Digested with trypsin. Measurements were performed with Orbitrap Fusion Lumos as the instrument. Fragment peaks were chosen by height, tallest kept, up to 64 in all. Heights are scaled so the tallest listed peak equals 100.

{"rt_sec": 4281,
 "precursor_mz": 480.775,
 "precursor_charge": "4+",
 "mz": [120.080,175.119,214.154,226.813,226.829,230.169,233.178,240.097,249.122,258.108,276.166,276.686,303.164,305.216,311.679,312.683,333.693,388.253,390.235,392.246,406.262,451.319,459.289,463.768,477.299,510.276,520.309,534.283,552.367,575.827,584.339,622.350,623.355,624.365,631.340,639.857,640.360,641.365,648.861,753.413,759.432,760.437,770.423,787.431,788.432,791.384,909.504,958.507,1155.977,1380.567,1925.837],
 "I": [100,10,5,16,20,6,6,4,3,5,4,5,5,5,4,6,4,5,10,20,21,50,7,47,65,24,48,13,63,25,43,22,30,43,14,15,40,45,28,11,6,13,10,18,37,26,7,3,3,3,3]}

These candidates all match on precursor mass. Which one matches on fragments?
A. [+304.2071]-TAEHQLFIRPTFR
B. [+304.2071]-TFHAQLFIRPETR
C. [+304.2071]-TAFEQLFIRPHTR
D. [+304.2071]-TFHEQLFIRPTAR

Choose C, [+304.2071]-TAFEQLFIRPHTR.

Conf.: confident, 99%
Fragment assignments: imm F 120.08, b2 477.30, y8++ 520.31, y7++ 463.77, y9++ 584.34, b3 624.37, y10++ 648.86, y9-NH3++ 575.83, y4 510.28, b1 406.26, y10-H2O++ 639.86, b4 753.41, y6++ 390.24, y1 175.12, y7-NH3 909.50, b2-H2O 459.29, int EQ 258.11, cleaved tag 305.22, y5++ 333.69, y2 276.17, int EQ-H2O 240.10